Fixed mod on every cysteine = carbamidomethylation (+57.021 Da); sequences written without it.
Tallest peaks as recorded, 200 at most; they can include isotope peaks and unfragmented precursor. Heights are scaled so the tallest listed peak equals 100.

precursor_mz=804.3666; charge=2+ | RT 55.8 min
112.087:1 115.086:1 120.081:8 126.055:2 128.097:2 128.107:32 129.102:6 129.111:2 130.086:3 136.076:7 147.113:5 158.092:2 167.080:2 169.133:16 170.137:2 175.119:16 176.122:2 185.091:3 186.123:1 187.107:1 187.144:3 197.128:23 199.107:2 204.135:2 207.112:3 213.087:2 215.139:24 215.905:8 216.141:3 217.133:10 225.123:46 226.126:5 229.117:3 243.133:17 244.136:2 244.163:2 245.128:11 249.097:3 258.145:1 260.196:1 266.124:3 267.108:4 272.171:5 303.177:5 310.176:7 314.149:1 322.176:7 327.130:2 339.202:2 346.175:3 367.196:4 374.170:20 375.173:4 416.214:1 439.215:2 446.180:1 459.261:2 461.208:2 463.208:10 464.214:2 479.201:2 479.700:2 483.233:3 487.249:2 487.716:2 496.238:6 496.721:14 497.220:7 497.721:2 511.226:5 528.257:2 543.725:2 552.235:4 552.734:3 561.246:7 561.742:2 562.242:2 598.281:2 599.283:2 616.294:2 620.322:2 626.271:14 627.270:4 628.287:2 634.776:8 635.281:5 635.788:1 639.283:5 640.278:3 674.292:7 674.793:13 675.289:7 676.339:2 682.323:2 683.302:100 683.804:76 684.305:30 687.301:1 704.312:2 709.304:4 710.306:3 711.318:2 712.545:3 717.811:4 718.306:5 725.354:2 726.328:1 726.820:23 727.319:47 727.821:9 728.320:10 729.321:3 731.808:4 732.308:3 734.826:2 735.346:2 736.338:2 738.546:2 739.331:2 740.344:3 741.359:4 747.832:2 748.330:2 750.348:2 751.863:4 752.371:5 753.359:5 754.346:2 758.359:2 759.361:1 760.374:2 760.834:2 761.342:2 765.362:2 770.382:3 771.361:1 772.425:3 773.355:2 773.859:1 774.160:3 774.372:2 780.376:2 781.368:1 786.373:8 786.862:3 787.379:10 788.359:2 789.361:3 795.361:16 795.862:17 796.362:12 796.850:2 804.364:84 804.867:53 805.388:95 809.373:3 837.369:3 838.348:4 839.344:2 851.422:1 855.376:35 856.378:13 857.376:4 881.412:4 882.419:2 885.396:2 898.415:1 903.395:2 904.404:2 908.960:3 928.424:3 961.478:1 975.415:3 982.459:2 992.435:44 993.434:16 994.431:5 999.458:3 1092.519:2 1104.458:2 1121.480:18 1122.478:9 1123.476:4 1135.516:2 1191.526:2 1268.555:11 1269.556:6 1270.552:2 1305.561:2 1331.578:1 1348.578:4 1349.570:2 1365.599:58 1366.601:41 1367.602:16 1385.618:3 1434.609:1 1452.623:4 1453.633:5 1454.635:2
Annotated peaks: 175.119 (y1), 303.177 (y2), 463.208 (y3), 626.271 (y4), 727.319 (y5), 855.376 (y6), 992.435 (y7), 496.721 (y7++), 1121.480 (y8), 561.246 (y8++), 1268.555 (y9), 634.776 (y9++), 1365.599 (y10), 683.302 (y10++), 1452.623 (y11), 726.820 (y11++), 243.133 (b2), 487.249 (b4), 616.294 (b5), 753.359 (b6), 881.412 (b7), 982.459 (b8), 1305.561 (b10), 158.092 (y1-NH3), 446.180 (y3-NH3), 709.304 (y5-H2O), 837.369 (y6-H2O), 838.348 (y6-NH3), 975.415 (y7-NH3), 487.716 (y7-H2O++), 1104.458 (y8-NH3), 552.235 (y8-H2O++), 1348.578 (y10-NH3), 674.292 (y10-H2O++), 674.793 (y10-NH3++), 1434.609 (y11-H2O), 717.811 (y11-H2O++), 718.306 (y11-NH3++), 225.123 (b2-H2O), 322.176 (b3-H2O), 598.281 (b5-H2O), 735.346 (b6-H2O), 128.107 (a1), 215.139 (a2), 459.261 (a4), 795.361 (prec-H2O++), 804.364 (prec++), 167.080 (SP-H2O internal), 185.091 (SP internal), 217.133 (PF-CO internal), 245.128 (PF internal), 249.097 (EH-H2O internal), 266.124 (HQ internal), 267.108 (EH internal), 374.170 (PFE internal), 511.226 (PFEH internal), 639.283 (PFEHQ internal), 112.087 (Imm-R-NH3), 120.081 (Imm-F), 136.076 (Imm-Y), 129.111 (a1 M+1), 176.122 (y1 M+1), 216.141 (a2 M+1), 226.126 (b2-H2O M+1), 244.136 (b2 M+1), 375.173 (PFE internal M+1), 464.214 (y3 M+1), 497.220 (y7++ M+1), 497.721 (y7++ M+2), 552.734 (y8-H2O++ M+1), 561.742 (y8++ M+1), 562.242 (y8++ M+2), 627.270 (y4 M+1), 635.281 (y9++ M+1), 635.788 (y9++ M+2), 675.289 (y10-NH3++ M+1), 683.804 (y10++ M+1), 684.305 (y10++ M+2), 710.306 (y5-H2O M+1), 728.320 (y5 M+1), 729.321 (y5 M+2), 795.862 (prec-H2O++ M+1), 796.362 (prec-H2O++ M+2), 804.867 (prec++ M+1), 839.344 (y6-NH3 M+1), 856.378 (y6 M+1), 857.376 (y6 M+2), 882.419 (b7 M+1), 993.434 (y7 M+1), 994.431 (y7 M+2), 1122.478 (y8 M+1), 1123.476 (y8 M+2), 1269.556 (y9 M+1), 1270.552 (y9 M+2), 1349.570 (y10-NH3 M+1), 1366.601 (y10 M+1), 1367.602 (y10 M+2), 1453.633 (y11 M+1), 1454.635 (y11 M+2)
Top candidate: [Acetyl]-ISPFEHQTYCQR (0.90)
PTMs: acetylation on the N-terminus; Molecular formula: C70H102N20O22S; Precursor error: -0.7 ppm; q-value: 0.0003; Order not shown by the fragments: none

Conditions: The sample is from Mus musculus. Conditions of this sample: strain: C57BL/6; material: jejunum enterocytes. The enzyme used for digestion was trypsin. Method used for fragmentation: HCD.